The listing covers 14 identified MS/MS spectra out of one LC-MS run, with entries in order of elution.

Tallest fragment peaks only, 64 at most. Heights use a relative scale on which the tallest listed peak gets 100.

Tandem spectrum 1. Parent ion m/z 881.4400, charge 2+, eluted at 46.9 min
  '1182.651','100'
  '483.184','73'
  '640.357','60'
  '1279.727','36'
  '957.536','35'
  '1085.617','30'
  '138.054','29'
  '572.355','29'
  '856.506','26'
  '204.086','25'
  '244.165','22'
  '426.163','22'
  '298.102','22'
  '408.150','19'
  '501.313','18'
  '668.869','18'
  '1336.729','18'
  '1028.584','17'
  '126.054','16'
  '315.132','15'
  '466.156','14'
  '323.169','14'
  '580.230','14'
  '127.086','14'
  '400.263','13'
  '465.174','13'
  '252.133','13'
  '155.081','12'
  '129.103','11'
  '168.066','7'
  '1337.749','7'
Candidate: (pyro)-QGEQGPPGATGNIATRPK
Match probability: 90%
Next best: none close
Bonds covered: 12 of 17 | Order taken from the database: Q1-E3, G11-I13, P17-K18
Fragment ions:
1182.651 y12
483.184 b5
640.357 y13 2+
1279.727 y13
957.536 y9
1085.617 y11
572.355 y5
856.506 y8
244.165 y2
426.163 b4
298.102 b3
408.150 b4-H2O
501.313 y4
668.869 y14 2+
1336.729 y14
1028.584 y10
466.156 b5-NH3
323.169 int. PPGA
580.230 b6
127.086 int. GP-CO
400.263 y3
465.174 b5-H2O
252.133 int. GPP
155.081 int. GP
129.103 y1-H2O

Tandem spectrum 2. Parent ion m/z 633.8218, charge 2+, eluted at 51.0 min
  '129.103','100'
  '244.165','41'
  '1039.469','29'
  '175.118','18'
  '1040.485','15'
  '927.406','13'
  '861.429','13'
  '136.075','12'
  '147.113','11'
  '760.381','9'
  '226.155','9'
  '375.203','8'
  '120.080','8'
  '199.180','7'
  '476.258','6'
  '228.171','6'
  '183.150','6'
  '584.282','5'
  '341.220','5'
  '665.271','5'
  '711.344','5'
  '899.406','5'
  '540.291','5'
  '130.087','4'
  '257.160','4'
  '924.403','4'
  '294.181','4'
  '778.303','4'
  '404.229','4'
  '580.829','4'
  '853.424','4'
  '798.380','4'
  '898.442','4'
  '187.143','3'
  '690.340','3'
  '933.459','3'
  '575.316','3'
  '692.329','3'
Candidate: VKGEYDVTMPK
Match probability: 99%
Next best: none close
Bonds covered: 9 of 10 | Order taken from the database: G3-E4
Fragment ions:
129.103 y1-H2O
244.165 y2
1039.469 y9
136.075 imm. Y
147.113 y1
226.155 y2-H2O
375.203 y3
476.258 y4
228.171 b2
584.282 y10 2+
130.087 y1-NH3
853.424 y7
690.340 y6
575.316 y5
692.329 b6

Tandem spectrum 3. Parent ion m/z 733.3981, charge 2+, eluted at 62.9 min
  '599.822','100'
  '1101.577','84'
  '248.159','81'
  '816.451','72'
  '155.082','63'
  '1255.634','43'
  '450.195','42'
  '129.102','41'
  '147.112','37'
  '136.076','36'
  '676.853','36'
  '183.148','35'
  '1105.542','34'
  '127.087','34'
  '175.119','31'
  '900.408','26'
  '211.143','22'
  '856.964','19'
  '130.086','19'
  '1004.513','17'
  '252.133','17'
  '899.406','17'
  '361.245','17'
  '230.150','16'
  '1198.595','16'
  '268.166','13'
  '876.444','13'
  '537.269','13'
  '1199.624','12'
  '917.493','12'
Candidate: LPGPPSTPEASAITK
Match probability: 99%
Next best: none close
Bonds covered: 11 of 14 | Order taken from the database: P8-E9, A10-A12
Fragment ions:
599.822 y12 2+
1101.577 y11
248.159 y2
816.451 y8
155.082 int. PG
1255.634 y13
129.102 y1-H2O
147.112 y1
676.853 y14 2+
183.148 a2
1105.542 b12
127.087 int. PG-CO
211.143 b2
130.086 y1-NH3
1004.513 y10
252.133 int. PGP
361.245 y3
230.150 y2-H2O
268.166 b3
876.444 b9
917.493 y9

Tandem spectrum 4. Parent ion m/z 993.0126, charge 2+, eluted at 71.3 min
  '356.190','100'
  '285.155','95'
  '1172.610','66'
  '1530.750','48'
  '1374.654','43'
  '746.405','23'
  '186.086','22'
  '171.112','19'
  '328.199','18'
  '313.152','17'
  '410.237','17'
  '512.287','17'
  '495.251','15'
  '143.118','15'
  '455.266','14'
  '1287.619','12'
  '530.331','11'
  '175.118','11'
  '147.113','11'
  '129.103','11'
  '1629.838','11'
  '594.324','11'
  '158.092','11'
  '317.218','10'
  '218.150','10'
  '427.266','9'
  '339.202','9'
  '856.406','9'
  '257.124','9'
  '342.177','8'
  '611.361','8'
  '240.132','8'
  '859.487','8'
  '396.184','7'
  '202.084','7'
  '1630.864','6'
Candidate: AVNAVGVSDPSEISENVVAK
Match probability: 99%
Next best: none close
Bonds covered: 14 of 19 | Order taken from the database: A1-V2, P10-E12, S14-E15, N16-V17
Fragment ions:
356.190 b4
285.155 b3
1172.610 y11
1530.750 y15
1374.654 y13
746.405 y7
186.086 int. NA
171.112 b2
328.199 a4
512.287 b6
495.251 b6-NH3
143.118 a2
455.266 b5
1287.619 y12
530.331 y5
147.113 y1
129.103 y1-H2O
1629.838 y16
594.324 b7-NH3
158.092 int. NA-CO
317.218 y3
218.150 y2
427.266 a5
342.177 int. NAVG
611.361 b7
859.487 y8

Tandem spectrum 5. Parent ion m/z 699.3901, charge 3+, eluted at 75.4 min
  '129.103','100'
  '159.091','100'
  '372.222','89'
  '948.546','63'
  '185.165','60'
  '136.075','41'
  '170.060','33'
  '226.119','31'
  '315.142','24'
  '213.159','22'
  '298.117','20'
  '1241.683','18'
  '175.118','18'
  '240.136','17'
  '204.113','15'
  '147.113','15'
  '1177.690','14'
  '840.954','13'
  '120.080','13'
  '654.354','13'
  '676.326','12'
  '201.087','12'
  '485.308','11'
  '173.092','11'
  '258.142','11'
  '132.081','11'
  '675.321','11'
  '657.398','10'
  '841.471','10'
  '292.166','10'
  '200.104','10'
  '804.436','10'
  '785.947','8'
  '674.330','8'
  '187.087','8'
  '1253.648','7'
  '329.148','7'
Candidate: IVWQAEKPVLQM(ox)TALPQK
Match probability: 90%
Next best: none close
Bonds covered: 7 of 17 | Order taken from the database: I1-V2, W3-K7, P8-Q11, T13-A14, P16-Q17
Fragment ions:
129.103 y1-H2O
159.091 imm. W
372.222 y3
185.165 a2
226.119 int. PQ
315.142 int. WQ
213.159 b2
1241.683 y11
147.113 y1
1177.690 y11-CH4SO
840.954 y15-NH3 2+
201.087 int. AE
485.308 y4
173.092 int. TA
258.142 y2-NH3
657.398 y6
200.104 int. QA
804.436 y7
329.148 int. QAE

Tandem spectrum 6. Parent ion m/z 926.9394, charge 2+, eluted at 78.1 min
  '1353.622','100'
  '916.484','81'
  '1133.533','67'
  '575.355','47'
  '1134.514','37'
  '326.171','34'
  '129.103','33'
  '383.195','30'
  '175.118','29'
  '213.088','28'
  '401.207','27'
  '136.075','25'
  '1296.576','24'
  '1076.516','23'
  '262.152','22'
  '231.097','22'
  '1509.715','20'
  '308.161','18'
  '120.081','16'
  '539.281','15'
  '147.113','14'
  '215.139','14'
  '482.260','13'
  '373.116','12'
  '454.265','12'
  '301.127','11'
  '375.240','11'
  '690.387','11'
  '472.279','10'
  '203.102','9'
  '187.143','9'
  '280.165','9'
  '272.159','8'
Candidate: ETLGVGYGC(cam)PEDSLISR
Match probability: 99%
Next best: none close
Bonds covered: 13 of 16 | Order taken from the database: E1-T2, P10-E11, S13-L14
Fragment ions:
1353.622 y12
916.484 y8
1133.533 y10
575.355 y5
326.171 b3-H2O
383.195 b4-H2O
175.118 y1
213.088 b2-H2O
401.207 b4
136.075 imm. Y
1296.576 y11
1076.516 y9
262.152 y2
231.097 b2
1509.715 y14
539.281 b6-H2O
215.139 int. TL
482.260 b5-H2O
375.240 y3
690.387 y6
203.102 a2

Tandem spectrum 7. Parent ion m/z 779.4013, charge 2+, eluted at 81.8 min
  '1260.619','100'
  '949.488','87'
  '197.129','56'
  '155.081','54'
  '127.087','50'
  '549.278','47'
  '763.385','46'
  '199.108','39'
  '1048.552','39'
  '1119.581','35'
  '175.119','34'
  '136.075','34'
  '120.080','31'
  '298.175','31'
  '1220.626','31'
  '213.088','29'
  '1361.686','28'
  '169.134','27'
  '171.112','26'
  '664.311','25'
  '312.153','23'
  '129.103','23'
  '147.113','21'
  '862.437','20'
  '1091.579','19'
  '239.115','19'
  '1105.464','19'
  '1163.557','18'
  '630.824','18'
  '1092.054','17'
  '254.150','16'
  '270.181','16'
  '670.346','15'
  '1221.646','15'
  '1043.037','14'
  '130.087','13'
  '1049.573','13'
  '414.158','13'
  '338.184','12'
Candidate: VTHTGIFTLYSYR
Match probability: 90%
Next best: none close
Bonds covered: 5 of 12 | Order taken from the database: V1-H3, G5-I6, F7-S11
Fragment ions:
949.488 y7
1119.581 y9
175.119 y1
136.075 imm. Y
120.080 imm. F
1220.626 b11
670.346 y11-H2O 2+
338.184 b3

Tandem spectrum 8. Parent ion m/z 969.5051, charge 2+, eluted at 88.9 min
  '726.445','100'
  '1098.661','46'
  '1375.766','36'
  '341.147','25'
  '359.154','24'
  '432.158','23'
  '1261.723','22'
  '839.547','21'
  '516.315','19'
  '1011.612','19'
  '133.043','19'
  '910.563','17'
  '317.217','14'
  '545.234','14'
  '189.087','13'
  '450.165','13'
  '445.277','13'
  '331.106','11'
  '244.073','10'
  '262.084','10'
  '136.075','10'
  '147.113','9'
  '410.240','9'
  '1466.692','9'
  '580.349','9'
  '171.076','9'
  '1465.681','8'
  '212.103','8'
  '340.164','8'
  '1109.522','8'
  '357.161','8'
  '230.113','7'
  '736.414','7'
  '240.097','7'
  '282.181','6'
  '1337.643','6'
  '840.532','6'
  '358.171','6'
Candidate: STC(cam)TINYSTALPLAQGIK
Match probability: 99%
Next best: none close
Bonds covered: 13 of 17 | Order taken from the database: S1-T2, C3-T4, P12-L13, G16-I17
Fragment ions:
726.445 y7
1098.661 y11
1375.766 y13
432.158 b4-H2O
1261.723 y12
839.547 y8
516.315 y5
1011.612 y10
133.043 imm. C(cam)
910.563 y9
317.217 y3
545.234 b5-H2O
189.087 b2
450.165 b4
445.277 y4
331.106 b3-H2O
244.073 int. TC(cam)-H2O
262.084 int. TC(cam)
136.075 imm. Y
147.113 y1
410.240 int. PLAQ
580.349 int. PLAQGI
171.076 b2-H2O
736.414 y14-NH3 2+
282.181 int. ALP

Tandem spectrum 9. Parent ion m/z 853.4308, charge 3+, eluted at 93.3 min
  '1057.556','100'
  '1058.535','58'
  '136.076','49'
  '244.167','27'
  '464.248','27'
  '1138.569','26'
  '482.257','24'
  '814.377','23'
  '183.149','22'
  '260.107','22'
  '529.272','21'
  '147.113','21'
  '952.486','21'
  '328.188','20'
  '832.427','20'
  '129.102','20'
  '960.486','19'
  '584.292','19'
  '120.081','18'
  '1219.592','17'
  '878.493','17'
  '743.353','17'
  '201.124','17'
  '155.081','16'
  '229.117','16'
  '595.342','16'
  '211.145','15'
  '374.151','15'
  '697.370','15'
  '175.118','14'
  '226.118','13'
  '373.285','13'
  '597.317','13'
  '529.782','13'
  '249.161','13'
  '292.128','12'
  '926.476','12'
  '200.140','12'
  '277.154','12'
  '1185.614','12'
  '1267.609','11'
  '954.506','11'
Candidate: VC(cam)NPIISGLYQGAGAPGAGGFGAQAPK
Match probability: 90%
Next best: none close
Bonds covered: 11 of 26 | Order taken from the database: V1-C2, P4-I5, S7-L9, Y10-A13, G14-A15, G17-A18, G19-A25
Fragment ions:
1057.556 y12
136.076 imm. Y
244.167 y2
183.149 int. PI-CO
260.107 b2
529.272 y12 2+
147.113 y1
832.427 y9
129.102 y1-H2O
960.486 y11
584.292 b5
120.081 imm. F
201.124 int. IS
155.081 int. PG
211.145 int. PI
374.151 b3
697.370 b6
226.118 int. GAP
249.161 int. LY-CO
292.128 int. YQ
277.154 int. LY
1185.614 y14
954.506 b9

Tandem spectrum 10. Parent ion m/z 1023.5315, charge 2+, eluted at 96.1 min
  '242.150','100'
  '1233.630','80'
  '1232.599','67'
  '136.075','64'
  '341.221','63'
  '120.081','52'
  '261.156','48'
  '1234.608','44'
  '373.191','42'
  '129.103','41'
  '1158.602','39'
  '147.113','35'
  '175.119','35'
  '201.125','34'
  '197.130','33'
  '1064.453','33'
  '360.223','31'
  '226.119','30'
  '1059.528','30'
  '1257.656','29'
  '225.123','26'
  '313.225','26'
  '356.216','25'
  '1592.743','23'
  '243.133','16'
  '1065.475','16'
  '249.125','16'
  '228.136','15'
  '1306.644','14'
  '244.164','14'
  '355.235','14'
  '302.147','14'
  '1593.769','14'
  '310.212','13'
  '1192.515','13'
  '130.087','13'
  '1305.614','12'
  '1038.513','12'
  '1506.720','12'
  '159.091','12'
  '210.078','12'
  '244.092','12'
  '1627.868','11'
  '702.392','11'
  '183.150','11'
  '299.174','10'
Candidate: GAIVLSSLLQSC(cam)DQDVVNK
Match probability: 99%
Next best: none close
Bonds covered: 10 of 18 | Order taken from the database: G1-I3, S6-L8, S11-D13, Q14-V16
Fragment ions:
242.150 b3
341.221 b4
261.156 y2
129.103 y1-H2O
147.113 y1
1064.453 y9
360.223 y3
313.225 a4
1592.743 y14
355.235 int. LLQ
1192.515 y10
130.087 y1-NH3
1305.614 y11
702.392 y6

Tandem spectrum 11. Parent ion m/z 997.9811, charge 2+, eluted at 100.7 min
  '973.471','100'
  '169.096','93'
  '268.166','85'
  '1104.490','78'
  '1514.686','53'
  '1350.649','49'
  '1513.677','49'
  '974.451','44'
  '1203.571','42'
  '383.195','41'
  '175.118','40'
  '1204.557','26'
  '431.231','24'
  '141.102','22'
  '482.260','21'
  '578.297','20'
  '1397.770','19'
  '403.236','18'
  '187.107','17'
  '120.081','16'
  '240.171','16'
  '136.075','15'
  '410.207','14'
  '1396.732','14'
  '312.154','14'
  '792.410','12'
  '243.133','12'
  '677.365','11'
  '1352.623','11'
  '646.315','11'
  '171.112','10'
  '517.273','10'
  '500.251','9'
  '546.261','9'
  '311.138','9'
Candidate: DVPAVYFVMPTEENIDR
Match probability: 99%
Next best: none close
Bonds covered: 11 of 16 | Order taken from the database: D1-P3, P10-E12, I15-D16
Fragment ions:
973.471 y8
169.096 int. PA
268.166 int. VPA
1104.490 y9
1514.686 y12 isotope
1350.649 y11
1513.677 y12
1203.571 y10
383.195 b4
175.118 y1
431.231 int. PAVY
141.102 int. PA-CO
482.260 b5
578.297 int. PAVYF
403.236 y3
187.107 a2
120.081 imm. F
136.075 imm. Y
410.207 int. VYF
312.154 b3
677.365 int. PAVYFV
646.315 y5
171.112 int. AV
517.273 y4
500.251 y4-NH3
311.138 int. YF

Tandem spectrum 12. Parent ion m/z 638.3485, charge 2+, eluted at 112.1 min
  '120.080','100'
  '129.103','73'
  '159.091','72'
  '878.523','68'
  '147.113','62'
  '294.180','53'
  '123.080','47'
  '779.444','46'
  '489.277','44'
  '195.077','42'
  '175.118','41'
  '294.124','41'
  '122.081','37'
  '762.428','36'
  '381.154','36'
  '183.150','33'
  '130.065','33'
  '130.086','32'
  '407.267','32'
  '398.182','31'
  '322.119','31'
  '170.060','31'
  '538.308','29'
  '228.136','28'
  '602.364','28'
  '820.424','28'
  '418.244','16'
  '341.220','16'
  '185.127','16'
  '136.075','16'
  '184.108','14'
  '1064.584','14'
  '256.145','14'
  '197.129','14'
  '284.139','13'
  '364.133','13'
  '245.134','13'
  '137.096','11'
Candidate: NPWVQIMLFK
Match probability: 99%
Next best: none close
Bonds covered: 7 of 9 | Order taken from the database: N1-P2, Q5-I6
Fragment ions:
120.080 imm. F
129.103 y1-H2O
159.091 imm. W
878.523 y7
147.113 y1
294.180 y2
779.444 y6
195.077 b2-NH3
762.428 y6-NH3
381.154 b3-NH3
130.086 y1-NH3
407.267 y3
398.182 b3
538.308 y4
228.136 int. VQ
341.220 int. VQI
184.108 a2
1064.584 y8
256.145 int. PW-CO
284.139 int. PW
245.134 int. IM

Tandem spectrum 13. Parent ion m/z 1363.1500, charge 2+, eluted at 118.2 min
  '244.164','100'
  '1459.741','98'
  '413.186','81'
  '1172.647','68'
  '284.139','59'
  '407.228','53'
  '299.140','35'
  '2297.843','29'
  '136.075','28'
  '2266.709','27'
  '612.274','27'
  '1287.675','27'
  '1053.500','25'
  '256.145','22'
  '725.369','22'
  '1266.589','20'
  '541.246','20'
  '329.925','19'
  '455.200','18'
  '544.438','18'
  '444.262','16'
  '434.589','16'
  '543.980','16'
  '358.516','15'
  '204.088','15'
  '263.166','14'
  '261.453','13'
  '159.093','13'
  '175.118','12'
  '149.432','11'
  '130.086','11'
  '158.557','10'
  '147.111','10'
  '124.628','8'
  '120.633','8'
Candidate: YYQSPWEQAIGDDPELLEALYPK
Match probability: 90%
Next best: none close
Bonds covered: 7 of 22 | Order taken from the database: Y1-Q3, S4-I10, G11-D12, P14-L20
Fragment ions:
244.164 y2
1459.741 y13
1172.647 y10
284.139 int. PW
407.228 y3
299.140 a2
136.075 imm. Y
612.274 int. PWEQA
1287.675 y11
256.145 int. PW-CO
1266.589 b10
455.200 b3
159.093 imm. W
130.086 y1-NH3
147.111 y1

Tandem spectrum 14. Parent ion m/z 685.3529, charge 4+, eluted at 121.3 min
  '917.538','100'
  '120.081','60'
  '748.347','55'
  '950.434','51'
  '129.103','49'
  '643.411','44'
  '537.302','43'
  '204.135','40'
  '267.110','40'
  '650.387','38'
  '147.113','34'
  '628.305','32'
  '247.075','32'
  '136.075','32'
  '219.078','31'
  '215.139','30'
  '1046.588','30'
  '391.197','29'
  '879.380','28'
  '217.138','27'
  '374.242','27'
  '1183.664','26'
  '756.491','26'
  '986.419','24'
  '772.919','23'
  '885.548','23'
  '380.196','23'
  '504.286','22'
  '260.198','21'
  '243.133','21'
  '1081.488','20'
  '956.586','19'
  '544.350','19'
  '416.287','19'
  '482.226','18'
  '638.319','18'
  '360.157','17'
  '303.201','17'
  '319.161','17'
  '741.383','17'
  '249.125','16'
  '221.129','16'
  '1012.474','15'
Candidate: FDKIEDMAMLTFLHEPAVLYNLK
Match probability: 99%
Next best: none close
Bonds covered: 15 of 22 | Order taken from the database: F1-K3, E5-D6, T11-L13, P16-V18
Fragment ions:
917.538 y8
120.081 imm. F
748.347 b6
950.434 b8
129.103 y1-H2O
537.302 y4
267.110 int. HE
650.387 y5
147.113 y1
247.075 int. DM
136.075 imm. Y
219.078 int. DM-CO
215.139 int. LT
1046.588 y9
391.197 b3
879.380 b7
374.242 y3
1183.664 y10
772.919 y13 2+
504.286 b4
260.198 y2
243.133 int. IE
1081.488 b9
249.125 int. TF
221.129 int. TF-CO

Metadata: Source species: Rattus norvegicus. Conditions of this sample: material: neonatal cardiomyocyte and sympathetic neuron co-culture cells; treatment: co-culture with sympathetic stellate neurons. Proteins were cut into peptides with trypsin. Spectra from Q Exactive.